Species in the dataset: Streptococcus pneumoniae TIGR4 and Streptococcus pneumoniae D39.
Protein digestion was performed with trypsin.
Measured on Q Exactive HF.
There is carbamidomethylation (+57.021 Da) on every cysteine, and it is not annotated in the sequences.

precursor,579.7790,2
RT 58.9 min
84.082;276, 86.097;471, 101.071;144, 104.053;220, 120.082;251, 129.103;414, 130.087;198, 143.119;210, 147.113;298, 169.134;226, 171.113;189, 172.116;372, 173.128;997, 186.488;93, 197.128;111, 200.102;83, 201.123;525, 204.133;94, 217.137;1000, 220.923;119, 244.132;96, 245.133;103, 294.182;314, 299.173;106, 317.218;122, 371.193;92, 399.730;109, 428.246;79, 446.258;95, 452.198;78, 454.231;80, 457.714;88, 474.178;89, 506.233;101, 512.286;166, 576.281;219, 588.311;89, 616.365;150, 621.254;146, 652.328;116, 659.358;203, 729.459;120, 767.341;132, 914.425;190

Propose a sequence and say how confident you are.
MIFDKDDFK (prob. 95%)

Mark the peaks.
147.113 y1
294.182 y2
652.328 y5
914.425 y7
457.714 y7++
245.133 b2
129.103 y1-H2O
130.087 y1-NH3
506.233 y4-H2O
217.137 a2
84.082 immonium K-NH3
86.097 immonium L/I
104.053 immonium M
120.082 immonium F
Looks chimeric with: VAQEIGIELGK/2 at m/z 578.83, with b2 171.113, y2 204.133, b3 299.173, y3 317.218, y4 446.258, y6 616.365